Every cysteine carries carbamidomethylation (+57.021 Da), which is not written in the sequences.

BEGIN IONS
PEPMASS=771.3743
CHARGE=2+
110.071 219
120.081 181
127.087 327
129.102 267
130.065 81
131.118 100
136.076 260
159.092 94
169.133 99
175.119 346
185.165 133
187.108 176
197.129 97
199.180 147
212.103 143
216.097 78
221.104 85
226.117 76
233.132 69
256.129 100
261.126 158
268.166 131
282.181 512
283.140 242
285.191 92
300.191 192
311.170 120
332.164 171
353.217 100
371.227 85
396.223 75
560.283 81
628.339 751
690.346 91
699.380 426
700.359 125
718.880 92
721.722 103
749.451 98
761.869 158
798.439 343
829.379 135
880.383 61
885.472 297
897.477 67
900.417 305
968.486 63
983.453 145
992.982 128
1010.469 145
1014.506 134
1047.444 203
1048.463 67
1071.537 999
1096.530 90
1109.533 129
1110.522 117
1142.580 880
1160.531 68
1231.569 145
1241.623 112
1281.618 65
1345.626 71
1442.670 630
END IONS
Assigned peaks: [(175.119, "y1"), (829.379, "y6"), (900.417, "y7"), (1047.444, "y8"), (1160.531, "y9"), (1231.569, "y10"), (1345.626, "y11"), (1442.670, "y12"), (197.129, "b2"), (311.170, "b3"), (983.453, "y8-64"), (1281.618, "y11-64"), (169.133, "a2"), (283.140, "int(PNA)"), (332.164, "int(ALM[Oxidation])"), (396.223, "int(PNAL)"), (136.076, "Y immonium")]
Assignment: VPNALM[Oxidation]AEYYAQR (99%)
Molecular formula: C68H104N18O21S; Precursor error: -0.2 ppm; Bond coverage: 8 of 12; Measured neutral mass: 1540.734 Da; Order not fixed by the main ion series: E8-Q12

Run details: The sample is from Pseudomonas aeruginosa BWHPSA046. Recorded for this sample: strain: PAO1; material: total cell lysate; extract: streptavidin enrichment of desthiobiotin-clicked proteins. Protein cleavage by trypsin. The measurements were made on Q Exactive Plus. Processing: isotope clusters collapsed and converted to charge 1; other peaks left as measured.